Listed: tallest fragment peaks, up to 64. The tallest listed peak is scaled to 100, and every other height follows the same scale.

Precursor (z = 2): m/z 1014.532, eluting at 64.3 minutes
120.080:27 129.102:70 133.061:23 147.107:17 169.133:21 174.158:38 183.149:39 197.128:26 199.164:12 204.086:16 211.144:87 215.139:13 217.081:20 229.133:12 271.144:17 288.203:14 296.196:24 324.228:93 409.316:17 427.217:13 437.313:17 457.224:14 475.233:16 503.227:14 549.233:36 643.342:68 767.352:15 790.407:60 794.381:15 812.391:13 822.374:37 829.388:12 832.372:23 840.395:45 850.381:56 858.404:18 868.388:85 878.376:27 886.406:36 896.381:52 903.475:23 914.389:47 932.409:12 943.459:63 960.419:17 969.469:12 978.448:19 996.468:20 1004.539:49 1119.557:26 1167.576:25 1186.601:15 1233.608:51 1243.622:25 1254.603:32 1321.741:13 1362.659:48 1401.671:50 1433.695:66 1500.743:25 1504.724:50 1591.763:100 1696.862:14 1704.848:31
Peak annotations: 288.203 y2 +LR | 643.342 y5 +PEE | 790.407 y6 +F | 1004.539 y8 +TI | 1119.557 y9 +D | 1233.608 y10 +N | 1362.659 y11 +E | 1433.695 y12 +A | 1504.724 y13 +A | 1591.763 y14 +S | 1704.848 y15 +I | 211.144 b2 +PL | 324.228 b3 +L | 437.313 b4 +I | 183.149 a2 | 409.316 a4 | 120.080 Imm-F
Assignment: PLLISAAENDTIFPEELR, 0.99
Monoisotopic mass: 2027.0575 Da
Intensity explained: 40%
Cleavages seen: 12 of 17
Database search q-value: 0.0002
Order taken from the database: P1-L2, T11-I12, P14-E16, L17-R18

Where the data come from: Enzymatic digestion was performed using trypsin.